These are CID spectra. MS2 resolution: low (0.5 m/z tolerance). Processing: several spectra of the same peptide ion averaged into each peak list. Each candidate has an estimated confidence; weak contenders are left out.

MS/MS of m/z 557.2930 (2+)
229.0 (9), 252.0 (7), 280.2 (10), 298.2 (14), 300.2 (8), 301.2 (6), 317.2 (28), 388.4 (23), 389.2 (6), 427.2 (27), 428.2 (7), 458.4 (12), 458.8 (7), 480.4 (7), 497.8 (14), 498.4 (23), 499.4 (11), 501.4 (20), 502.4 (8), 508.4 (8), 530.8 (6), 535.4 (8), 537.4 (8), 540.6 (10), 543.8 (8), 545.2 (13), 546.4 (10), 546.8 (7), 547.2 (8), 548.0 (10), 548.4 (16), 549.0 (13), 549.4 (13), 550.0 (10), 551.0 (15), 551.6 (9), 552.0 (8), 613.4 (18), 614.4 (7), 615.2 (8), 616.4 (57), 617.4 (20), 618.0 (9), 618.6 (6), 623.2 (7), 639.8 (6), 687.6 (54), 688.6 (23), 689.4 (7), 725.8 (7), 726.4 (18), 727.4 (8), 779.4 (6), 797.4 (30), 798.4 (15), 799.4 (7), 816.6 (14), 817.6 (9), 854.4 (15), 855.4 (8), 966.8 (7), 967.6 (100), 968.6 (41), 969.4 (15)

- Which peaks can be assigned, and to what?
  b(3)-H2O 280.2, b(3) 298.2, y(3) 317.2, y(4) 388.4, y(4) isotope 389.2, b(4) 427.2, b(4) isotope 428.2, y(9) 2+ 458.4, b(5)-H2O 480.4, b(5) 498.4, y(5) 501.4, y(5) isotope 502.4, precursor-H2O 2+ 548.4, b(6) 613.4, b(6) isotope 614.4, y(6) 616.4, y(6) isotope 617.4, y(7) 687.6, y(7) isotope 688.6, b(7) 726.4, b(7) isotope 727.4, b(8)-H2O 779.4, b(8) 797.4, b(8) isotope 798.4, y(8) 816.6, y(8) isotope 817.6, b(9) 854.4, b(9) isotope 855.4, b(10) 967.6, b(10) isotope 968.6

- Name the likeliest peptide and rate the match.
  #1 Q[Gln->pyro-Glu]SVEADIAGLK, very high

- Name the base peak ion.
  m/z 967.6 is labelled b(10), which refers to the first 10 residues (QSVEADIAGL), charge 1+.

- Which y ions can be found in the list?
  y3, y4, y5, y6, y7, y8 and y9.